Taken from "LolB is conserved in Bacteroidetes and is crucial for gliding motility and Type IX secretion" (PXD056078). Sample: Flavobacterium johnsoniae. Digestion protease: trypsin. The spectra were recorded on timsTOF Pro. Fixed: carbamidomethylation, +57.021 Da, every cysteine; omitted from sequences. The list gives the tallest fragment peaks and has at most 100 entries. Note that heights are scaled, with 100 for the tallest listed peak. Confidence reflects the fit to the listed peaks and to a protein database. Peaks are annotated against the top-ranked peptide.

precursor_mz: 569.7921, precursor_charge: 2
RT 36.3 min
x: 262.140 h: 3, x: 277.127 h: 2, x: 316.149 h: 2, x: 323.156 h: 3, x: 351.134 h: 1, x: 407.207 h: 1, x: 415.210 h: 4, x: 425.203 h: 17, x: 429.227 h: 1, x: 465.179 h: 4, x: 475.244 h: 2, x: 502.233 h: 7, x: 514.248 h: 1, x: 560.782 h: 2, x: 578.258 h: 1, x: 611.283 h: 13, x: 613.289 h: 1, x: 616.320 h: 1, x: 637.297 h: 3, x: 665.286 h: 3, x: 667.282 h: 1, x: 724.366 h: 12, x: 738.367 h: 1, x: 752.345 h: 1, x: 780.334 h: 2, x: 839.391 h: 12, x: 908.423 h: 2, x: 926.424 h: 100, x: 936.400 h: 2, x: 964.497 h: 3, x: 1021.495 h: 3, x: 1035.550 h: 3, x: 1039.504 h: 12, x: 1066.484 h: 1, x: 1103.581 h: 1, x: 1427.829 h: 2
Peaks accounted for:
* 262.14 = y2 +DK
* 425.20 = y3 +Y
* 611.28 = y4 +W
* 724.37 = y5 +L
* 839.39 = y6 +D
* 926.42 = y7 +S
* 1039.50 = y8 +I
* 908.42 = y7-H2O
* 1021.50 = y8-H2O
* 560.78 = p-H2O++
* 316.15 = internal-ISD
* 465.18 = internal-WYD
* 502.23 = internal-SDLW
* 578.26 = internal-DLWY
Candidate sequences: {"VISDLWYDK": "99%"}
Calculated mass: 1137.5706 Da
Precursor mass error: -0.9 ppm
Matched intensity: 82%
Bond coverage: 7 of 8
Protein's organism: Flavobacterium johnsoniae
Neutral mass: 1137.570 Da